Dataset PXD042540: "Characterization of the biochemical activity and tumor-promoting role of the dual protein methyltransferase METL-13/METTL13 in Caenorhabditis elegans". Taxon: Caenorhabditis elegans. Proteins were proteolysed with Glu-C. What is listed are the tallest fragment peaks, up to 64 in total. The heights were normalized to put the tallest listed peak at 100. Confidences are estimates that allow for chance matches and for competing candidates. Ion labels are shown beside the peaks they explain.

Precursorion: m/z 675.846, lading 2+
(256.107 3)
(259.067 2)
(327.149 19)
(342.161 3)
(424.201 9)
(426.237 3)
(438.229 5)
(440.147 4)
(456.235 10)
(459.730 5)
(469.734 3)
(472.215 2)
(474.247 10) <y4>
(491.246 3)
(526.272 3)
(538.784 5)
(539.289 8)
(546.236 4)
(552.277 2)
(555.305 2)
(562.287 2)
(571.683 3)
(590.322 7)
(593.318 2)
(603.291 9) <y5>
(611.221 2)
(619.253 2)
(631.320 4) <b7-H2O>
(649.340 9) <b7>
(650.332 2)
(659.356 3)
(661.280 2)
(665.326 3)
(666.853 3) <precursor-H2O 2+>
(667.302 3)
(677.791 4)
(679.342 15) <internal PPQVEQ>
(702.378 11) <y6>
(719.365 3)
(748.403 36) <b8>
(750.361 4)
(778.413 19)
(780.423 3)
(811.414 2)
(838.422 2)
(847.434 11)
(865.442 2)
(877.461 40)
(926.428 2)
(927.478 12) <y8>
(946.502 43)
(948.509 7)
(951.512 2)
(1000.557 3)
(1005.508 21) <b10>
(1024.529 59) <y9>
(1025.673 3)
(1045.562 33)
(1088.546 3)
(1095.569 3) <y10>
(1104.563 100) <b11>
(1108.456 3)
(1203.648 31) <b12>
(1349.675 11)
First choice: SAPAPPQVEQVVE
Probability correct: 0.99
Modifications: none
Elemental formula: C59H95N15O21
Calculated mass: 1349.6827 Da
Intensity explained: 50%
Cleavages seen: 9 of 12
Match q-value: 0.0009
Protein's organism: Caenorhabditis elegans
Observed mass: 1349.677 Da
Residues whose order the peaks leave open: S1-P3, P6-Q7